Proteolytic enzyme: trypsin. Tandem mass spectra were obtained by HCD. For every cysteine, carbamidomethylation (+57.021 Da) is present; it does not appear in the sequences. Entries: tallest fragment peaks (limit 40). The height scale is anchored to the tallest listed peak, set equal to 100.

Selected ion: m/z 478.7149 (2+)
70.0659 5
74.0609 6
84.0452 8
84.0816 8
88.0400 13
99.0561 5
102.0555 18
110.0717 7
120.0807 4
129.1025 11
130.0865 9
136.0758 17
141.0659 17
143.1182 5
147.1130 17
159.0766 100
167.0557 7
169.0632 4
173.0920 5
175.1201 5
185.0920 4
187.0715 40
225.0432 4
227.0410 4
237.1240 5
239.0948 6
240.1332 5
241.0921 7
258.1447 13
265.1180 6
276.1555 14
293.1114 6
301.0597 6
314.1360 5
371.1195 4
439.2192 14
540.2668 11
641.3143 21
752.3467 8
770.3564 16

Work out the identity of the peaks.
147.1130 y1
276.1555 y2
439.2192 y3
540.2668 y4
641.3143 y5
770.3564 y6
187.0715 b2
129.1025 y1-H2O
130.0865 y1-NH3
258.1447 y2-H2O
752.3467 y6-H2O
169.0632 b2-H2O
88.0400 a1
159.0766 a2
237.1240 TY-CO internal
265.1180 TY internal
293.1114 YE internal
74.0609 immonium T
84.0452 immonium E-H2O
84.0816 immonium K-NH3
102.0555 immonium E
136.0758 immonium Y

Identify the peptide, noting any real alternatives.
DAETTYEK [99%]

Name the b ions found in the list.
b2.